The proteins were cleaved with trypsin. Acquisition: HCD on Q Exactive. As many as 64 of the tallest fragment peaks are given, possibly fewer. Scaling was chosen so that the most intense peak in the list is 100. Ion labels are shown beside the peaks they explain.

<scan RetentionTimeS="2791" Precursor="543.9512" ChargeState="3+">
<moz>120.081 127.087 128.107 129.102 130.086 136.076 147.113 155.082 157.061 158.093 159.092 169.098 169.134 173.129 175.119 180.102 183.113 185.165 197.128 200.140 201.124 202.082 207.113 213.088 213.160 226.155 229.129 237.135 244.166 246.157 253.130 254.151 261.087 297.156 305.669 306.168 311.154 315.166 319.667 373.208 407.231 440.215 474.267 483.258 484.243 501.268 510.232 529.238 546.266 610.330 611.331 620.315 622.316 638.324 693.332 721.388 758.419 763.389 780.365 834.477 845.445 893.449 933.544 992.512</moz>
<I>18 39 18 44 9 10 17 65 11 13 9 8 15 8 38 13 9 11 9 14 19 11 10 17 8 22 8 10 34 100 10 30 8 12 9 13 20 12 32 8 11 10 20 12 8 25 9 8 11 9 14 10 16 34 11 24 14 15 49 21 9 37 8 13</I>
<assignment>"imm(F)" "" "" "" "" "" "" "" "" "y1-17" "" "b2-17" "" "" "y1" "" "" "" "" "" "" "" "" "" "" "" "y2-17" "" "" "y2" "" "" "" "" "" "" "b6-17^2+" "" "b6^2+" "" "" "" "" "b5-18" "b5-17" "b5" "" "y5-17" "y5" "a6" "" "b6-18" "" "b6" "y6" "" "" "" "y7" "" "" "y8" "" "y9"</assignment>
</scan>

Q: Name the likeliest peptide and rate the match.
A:
  KGDTVHVLSFNADAR, secure, 99%

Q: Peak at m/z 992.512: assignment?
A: The ion y9 accounts for m/z 992.512: the last 9 residues (VLSFNADAR), charge 1+.

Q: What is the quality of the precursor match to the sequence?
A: m/z (calc) = 543.9496; error = +2.9 ppm.

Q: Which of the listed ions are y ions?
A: y1, y2, y5, y6, y7, y8 and y9.